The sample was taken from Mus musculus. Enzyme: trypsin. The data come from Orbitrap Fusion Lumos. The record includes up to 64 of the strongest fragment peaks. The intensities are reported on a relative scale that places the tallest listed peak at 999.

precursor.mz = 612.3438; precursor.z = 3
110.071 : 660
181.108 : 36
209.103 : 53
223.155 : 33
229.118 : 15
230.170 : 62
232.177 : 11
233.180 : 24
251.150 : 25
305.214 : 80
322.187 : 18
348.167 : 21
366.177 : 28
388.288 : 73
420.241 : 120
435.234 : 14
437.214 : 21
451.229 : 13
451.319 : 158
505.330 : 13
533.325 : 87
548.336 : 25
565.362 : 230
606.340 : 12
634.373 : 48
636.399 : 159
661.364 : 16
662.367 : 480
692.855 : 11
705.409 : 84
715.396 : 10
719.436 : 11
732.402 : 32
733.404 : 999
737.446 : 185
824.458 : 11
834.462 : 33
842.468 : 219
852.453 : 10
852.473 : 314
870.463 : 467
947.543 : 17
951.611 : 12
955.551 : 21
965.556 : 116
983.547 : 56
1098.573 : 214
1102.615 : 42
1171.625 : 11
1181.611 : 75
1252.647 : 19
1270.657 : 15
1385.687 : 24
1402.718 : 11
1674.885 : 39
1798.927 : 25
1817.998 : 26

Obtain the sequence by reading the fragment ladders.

The precursor, m/z 612.3438 with charge state 3+, has neutral mass 1834.010 Da.

y series | from C-terminus | start H2O + H+ (19.018):
y1 451.319: +432.301 = K(+304.21)
y2 565.362: +114.043 = N
y3 636.399: +71.037 = A
y4 737.446: +101.047 = T
y5 852.473: +115.027 = D
y6 965.556: +113.083 = L/I
y7 1102.615: +137.059 = H
Going from the last y ion to the whole peptide (MH+): 732.40 = a gap (residues unknown)

b ladder (N-terminus first), start = proton (1.007):
b1 420.241: +419.234 = D with the terminal +304.21
b2 533.325: +113.084 = L/I
b3 662.367: +129.042 = E
b4 733.404: +71.037 = A
b5 870.463: +137.059 = H
b6 983.547: +113.084 = L/I
b7 1098.573: +115.026 = D
b9 1270.657: +172.084 = maybe A + T; order not shown
Subtracting water and the last b ion from MH+: 546.35 = maybe K(+304.21) + N; order not shown

(+304.21)-DLEAHIDTANK(+304.21) is the matched peptide, and its calculated mass is 1834.008 Da. The ladders do not distinguish L from I.

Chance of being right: 0.99
Labelled peaks:
* 451.319 = y1
* 565.362 = y2
* 636.399 = y3
* 737.446 = y4
* 852.473 = y5
* 965.556 = y6
* 1102.615 = y7
* 420.241 = b1
* 533.325 = b2
* 662.367 = b3
* 733.404 = b4
* 870.463 = b5
* 983.547 = b6
* 1098.573 = b7
* 1270.657 = b9
* 692.855 = b10^2
* 548.336 = y2-NH3
* 719.436 = y4-H2O
* 834.462 = y5-H2O
* 947.543 = y6-H2O
* 715.396 = b4-H2O
* 852.453 = b5-H2O
* 1181.611 = b8-H2O
* 1252.647 = b9-H2O
* 505.330 = a2
* 634.373 = a3
* 705.409 = a4
* 842.468 = a5
* 955.551 = a6
* 606.340 = p-H2O^3
* 181.108 = int AH-CO
* 209.103 = int AH
* 223.155 = int HI-CO
* 229.118 = int ID
* 251.150 = int HI
* 322.187 = int AHI
* 366.177 = int HID
* 437.214 = int AHID
* 451.229 = int LEAH
* 110.071 = H immonium
* 305.214 = tag ion